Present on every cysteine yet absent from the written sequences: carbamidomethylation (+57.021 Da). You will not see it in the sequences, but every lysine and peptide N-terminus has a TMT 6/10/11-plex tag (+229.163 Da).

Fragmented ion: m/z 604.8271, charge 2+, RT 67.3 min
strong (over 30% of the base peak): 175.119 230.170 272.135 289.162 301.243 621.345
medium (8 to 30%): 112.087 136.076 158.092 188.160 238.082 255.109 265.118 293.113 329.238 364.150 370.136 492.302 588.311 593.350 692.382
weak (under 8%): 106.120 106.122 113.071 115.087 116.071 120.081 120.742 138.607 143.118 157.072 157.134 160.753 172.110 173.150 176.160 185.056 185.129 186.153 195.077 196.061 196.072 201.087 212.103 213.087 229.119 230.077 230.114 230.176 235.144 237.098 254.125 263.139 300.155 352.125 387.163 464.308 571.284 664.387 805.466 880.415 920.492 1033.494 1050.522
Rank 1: VYEALDNR
ID confidence: secure, 99%
Calculated mass: 1207.6400 Da | Error: -0.3 ppm | Explained intensity: 79% | Bonds covered: 7 of 7 | Precursor neutral mass: 1207.640 Da | Residues whose order the peaks leave open: none
Annotated peaks:
mz,ion
112.087,Imm-R-NH3
136.076,Imm-Y
157.134,int. AL-CO
158.092,y1-NH3
175.119,y1
185.129,int. AL
201.087,int. EA
229.119,int. LD
230.077,int. DN
230.170,intact tag
265.118,int. YE-CO
272.135,y2-NH3
289.162,y2
293.113,int. YE
300.155,int. ALD
301.243,a1
329.238,b1
364.150,int. YEA
387.163,y3-NH3
464.308,a2
492.302,b2
571.284,y5-NH3
588.311,y5
593.350,a3
621.345,b3
664.387,a4
692.382,b4
805.466,b5
880.415,y7
920.492,b6

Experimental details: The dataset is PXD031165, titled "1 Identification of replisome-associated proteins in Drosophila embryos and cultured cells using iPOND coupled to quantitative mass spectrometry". Sample organism: Drosophila melanogaster. Experimental condition: material: whole embryos; time: 3-5 h after egg laying (post-MZT); extract: iPOND streptavidin pull-down of EdU-labelled nascent chromatin; multiplexed conditions: EdU pulse and thymidine chase replicates. Cleaved with trypsin. MS/MS fragmentation: HCD.